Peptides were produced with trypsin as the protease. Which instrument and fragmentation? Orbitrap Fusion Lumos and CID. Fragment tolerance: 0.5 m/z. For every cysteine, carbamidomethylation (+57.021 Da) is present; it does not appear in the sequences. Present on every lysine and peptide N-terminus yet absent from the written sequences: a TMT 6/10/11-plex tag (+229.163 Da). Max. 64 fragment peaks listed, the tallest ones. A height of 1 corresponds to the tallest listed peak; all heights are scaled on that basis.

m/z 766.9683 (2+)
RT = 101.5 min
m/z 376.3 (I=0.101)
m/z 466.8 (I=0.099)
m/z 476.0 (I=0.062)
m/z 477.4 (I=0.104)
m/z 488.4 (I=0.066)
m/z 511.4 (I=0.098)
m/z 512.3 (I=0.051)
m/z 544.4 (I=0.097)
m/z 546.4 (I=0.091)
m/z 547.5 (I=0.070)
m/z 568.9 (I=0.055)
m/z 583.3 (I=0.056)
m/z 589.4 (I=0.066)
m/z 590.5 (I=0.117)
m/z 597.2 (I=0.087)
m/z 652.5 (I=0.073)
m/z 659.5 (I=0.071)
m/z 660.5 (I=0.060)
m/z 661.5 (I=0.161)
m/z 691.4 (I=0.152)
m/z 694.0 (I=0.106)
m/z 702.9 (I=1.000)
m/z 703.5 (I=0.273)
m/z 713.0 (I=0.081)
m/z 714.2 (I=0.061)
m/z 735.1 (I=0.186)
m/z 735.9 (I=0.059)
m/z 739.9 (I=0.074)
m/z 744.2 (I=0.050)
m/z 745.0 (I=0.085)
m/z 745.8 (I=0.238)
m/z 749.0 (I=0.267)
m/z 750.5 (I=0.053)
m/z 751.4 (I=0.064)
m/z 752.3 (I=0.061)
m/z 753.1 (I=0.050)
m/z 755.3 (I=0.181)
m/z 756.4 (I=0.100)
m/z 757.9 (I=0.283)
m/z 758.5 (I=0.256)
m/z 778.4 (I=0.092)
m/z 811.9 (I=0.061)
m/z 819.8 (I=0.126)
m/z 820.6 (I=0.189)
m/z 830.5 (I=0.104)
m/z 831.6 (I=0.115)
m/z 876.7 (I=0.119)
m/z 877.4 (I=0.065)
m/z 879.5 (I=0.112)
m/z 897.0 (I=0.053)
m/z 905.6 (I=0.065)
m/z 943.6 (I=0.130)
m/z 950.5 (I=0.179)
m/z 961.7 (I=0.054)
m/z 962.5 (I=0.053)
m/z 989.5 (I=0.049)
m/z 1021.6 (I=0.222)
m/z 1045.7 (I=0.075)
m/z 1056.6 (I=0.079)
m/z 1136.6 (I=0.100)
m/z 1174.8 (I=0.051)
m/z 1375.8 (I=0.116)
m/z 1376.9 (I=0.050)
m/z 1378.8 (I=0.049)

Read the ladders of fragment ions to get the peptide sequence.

Neutral precursor mass: 1531.922 Da, from m/z 766.9683 at charge 2+.

y series, C-terminal end first, starting from the mass of water plus a proton (19.018):
y1 376.3: +357.3 = K(+229.16)
y2 477.4: +101.1 = T
y3 590.5: +113.1 = L/I
y4 703.5: +113.0 = L/I
y5 831.6: +128.1 = Q
y7 1045.7: +214.1 = a mass that would fit D + V, or L/I + T
y8 1174.8: +129.1 = E
From the last y ion up to MH+: 358.1 = E with the terminal +229.16

Starting from a proton (1.007), the b series reads from the N-terminus:
b2 488.4: +487.4 = perhaps E + E, after taking off the terminal +229.16
b3 589.4: +101.0 = T
b5 830.5: +241.1 = a mass that would fit L/I + Q
b6 943.6: +113.1 = L/I
b7 1056.6: +113.0 = L/I
What remains between the final b ion and the whole peptide (MH+, less water)? 458.3 = a mass that would fit K(+229.16) + T

The complement of y 831.6 lies 112.9 from b 589.4: L/I

The peptide in the match is EETIQIITK, at 1531.923 Da by calculation. These steps cannot tell L from I.

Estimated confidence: near certain, 99%
Fragment ions:
y1	376.3
y2	477.4
y3	590.5
y4	703.5
y5	831.6
y7	1045.7
y8	1174.8
b2	488.4
b3	589.4
b5	830.5
b6	943.6
b7	1056.6
parent-H2O++	757.9